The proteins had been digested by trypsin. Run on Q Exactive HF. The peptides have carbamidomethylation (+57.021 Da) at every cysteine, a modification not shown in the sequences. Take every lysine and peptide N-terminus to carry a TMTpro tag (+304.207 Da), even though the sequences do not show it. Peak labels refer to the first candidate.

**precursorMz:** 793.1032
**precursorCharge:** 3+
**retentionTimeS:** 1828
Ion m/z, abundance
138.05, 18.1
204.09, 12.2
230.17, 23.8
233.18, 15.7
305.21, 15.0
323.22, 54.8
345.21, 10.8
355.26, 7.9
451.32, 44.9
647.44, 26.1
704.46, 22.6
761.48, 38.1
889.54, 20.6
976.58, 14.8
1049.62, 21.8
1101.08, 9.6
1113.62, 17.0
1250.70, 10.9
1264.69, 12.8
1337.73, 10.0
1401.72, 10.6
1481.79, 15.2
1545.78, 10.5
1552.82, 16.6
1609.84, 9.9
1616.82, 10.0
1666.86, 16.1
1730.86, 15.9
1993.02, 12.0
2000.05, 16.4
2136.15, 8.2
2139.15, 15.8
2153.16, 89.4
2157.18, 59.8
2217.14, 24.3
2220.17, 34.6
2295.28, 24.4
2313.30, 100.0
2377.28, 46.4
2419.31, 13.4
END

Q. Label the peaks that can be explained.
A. [(305.21, "cleaved tag"), (451.32, "y1+"), (647.44, "y3+"), (704.46, "y4+"), (761.48, "y5+"), (889.54, "y7+"), (976.58, "y8+"), (1049.62, "b4-CH4SO+"), (1113.62, "b4+"), (1250.70, "b6-CH4SO+"), (1264.69, "y11+"), (1337.73, "b7-CH4SO+"), (1401.72, "b7+"), (1481.79, "b9-CH4SO+"), (1545.78, "b9+"), (1552.82, "b10-CH4SO+"), (1609.84, "b11-CH4SO+"), (1616.82, "b10+"), (1666.86, "b12-CH4SO+"), (1730.86, "b12+")]

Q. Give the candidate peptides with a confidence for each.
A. KM(+15.99)NDSNSSGAGGPVK - firm

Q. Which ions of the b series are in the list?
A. b4, b7, b9, b10 and b12.

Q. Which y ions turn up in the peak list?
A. y1, y3, y4, y5, y7, y8 and y11.

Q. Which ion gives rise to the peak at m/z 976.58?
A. m/z 976.58 is identified as y8+, representing the last 8 residues (SGAGGPVK), charge 1+.

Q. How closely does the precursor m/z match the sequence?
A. The mass error is -0.5 ppm, as the calculated m/z is 793.1036.